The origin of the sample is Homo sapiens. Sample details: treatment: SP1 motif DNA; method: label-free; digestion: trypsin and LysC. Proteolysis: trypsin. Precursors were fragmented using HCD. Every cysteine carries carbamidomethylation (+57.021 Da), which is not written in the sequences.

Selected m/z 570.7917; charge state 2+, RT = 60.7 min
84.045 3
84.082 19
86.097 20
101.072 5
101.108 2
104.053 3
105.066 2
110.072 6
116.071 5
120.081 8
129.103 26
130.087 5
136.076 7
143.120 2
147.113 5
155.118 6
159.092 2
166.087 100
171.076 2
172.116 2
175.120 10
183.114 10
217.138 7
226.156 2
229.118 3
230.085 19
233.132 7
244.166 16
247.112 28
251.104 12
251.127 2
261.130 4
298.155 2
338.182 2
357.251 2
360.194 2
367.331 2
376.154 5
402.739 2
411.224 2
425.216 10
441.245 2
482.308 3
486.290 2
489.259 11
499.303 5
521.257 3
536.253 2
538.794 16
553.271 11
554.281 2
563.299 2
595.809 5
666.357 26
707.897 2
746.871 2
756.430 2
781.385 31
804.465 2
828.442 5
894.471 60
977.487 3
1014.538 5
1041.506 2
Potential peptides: {"VM(+15.99)LDLQSYR": "confident, 99%"}
Modified residues: oxidation on M2
Chemical formula: C49H81N13O16S
Monoisotopic mass: 1139.5645 Da
Precursor error: +3.8 ppm
Protein: Midasin (MDN1, Q9NU22)
Location: 1249-1257
Observed mass: 1139.569 Da
Fragment matches: [(84.045, "Q-NH3 immonium"), (86.097, "L/I immonium"), (101.072, "Q immonium"), (104.053, "M immonium"), (136.076, "Y immonium"), (175.120, "y1"), (183.114, "b2-CH4SO"), (247.112, "b2"), (338.182, "y2"), (360.194, "b3"), (376.154, "int(M(+15.99)LD)"), (411.224, "b4-CH4SO"), (425.216, "y3"), (489.259, "y8-CH4SO(2+)"), (521.257, "y8(2+)"), (538.794, "p-CH4SO(2+)"), (553.271, "y4"), (666.357, "y5"), (781.385, "y6"), (894.471, "y7"), (1041.506, "y8")]